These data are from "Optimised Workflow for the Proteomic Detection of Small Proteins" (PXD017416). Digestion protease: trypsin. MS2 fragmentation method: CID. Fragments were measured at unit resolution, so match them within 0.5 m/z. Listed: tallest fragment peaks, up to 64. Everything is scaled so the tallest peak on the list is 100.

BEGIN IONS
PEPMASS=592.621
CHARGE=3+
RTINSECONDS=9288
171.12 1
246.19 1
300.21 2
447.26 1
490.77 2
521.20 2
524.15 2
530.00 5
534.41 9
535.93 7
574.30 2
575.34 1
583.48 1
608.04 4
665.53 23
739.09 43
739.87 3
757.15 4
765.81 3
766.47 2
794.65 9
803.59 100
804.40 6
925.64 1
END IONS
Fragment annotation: 246.19 y2 | 534.41 y10²⁺ | 608.04 y11²⁺ | 665.53 y12²⁺ | 739.09 y13²⁺ | 803.59 y14²⁺ | 535.93 y14³⁺ | 171.12 b2 | 300.21 b3 | 447.26 b4 | 765.81 b14²⁺ | 794.65 y14-H2O²⁺
Suggested sequence: GIEFDFSGAAYEKDVK
Chance of being right: 0.90
Theoretical neutral mass: 1774.8414 Da
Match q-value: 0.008
Precursor neutral mass: 1774.841 Da
Stretches of unproven order: G1-I2, S7-D14, V15-K16